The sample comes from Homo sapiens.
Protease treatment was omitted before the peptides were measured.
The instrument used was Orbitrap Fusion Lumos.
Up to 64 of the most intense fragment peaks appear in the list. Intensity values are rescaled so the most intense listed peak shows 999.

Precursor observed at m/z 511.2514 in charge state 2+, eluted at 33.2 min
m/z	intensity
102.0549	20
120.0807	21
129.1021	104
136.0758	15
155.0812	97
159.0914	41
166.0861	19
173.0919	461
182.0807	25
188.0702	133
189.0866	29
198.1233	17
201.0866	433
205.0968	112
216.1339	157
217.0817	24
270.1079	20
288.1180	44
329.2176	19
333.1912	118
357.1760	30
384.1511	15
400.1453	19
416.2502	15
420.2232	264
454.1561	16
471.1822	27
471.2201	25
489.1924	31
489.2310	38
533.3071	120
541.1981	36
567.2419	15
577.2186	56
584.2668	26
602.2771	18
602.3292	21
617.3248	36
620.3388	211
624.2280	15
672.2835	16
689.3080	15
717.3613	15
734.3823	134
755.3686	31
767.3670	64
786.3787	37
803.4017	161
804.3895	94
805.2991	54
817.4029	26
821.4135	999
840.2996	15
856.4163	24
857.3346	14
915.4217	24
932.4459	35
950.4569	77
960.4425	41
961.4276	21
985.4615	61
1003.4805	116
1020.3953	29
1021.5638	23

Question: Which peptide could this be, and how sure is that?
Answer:
  AESNSISKW (prob. 0.99)

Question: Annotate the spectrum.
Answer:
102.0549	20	immonium E
120.0807	21	?
129.1021	104	?
136.0758	15	?
155.0812	97	?
159.0914	41	immonium W
166.0861	19	?
173.0919	461	a2
182.0807	25	?
188.0702	133	?
189.0866	29	int(ES-CO)
198.1233	17	int(SK-H2O)
201.0866	433	b2
205.0968	112	y1
216.1339	157	int(SK)
217.0817	24	int(ES)
270.1079	20	b3-H2O
288.1180	44	b3
329.2176	19	int(ISK)
333.1912	118	y2
357.1760	30	?
384.1511	15	b4-H2O
400.1453	19	?
416.2502	15	int(SISK)
420.2232	264	y3
454.1561	16	?
471.1822	27	b5-H2O
471.2201	25	?
489.1924	31	b5
489.2310	38	?
533.3071	120	y4
541.1981	36	?
567.2419	15	?
577.2186	56	?
584.2668	26	b6-H2O
602.2771	18	b6
602.3292	21	y5-H2O
617.3248	36	?
620.3388	211	y5
624.2280	15	?
672.2835	16	b7-NH3
689.3080	15	b7
717.3613	15	y6-NH3
734.3823	134	y6
755.3686	31	?
767.3670	64	?
786.3787	37	?
803.4017	161	y7-H2O
804.3895	94	y7-NH3
805.2991	54	?
817.4029	26	b8
821.4135	999	y7
840.2996	15	?
856.4163	24	?
857.3346	14	?
915.4217	24	?
932.4459	35	y8-H2O
950.4569	77	y8
960.4425	41	?
961.4276	21	?
985.4615	61	?
1003.4805	116	?
1020.3953	29	?
1021.5638	23	?

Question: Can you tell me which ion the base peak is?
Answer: m/z 821.4135 is identified as y7, representing the last 7 residues (SNSISKW), charge 1+.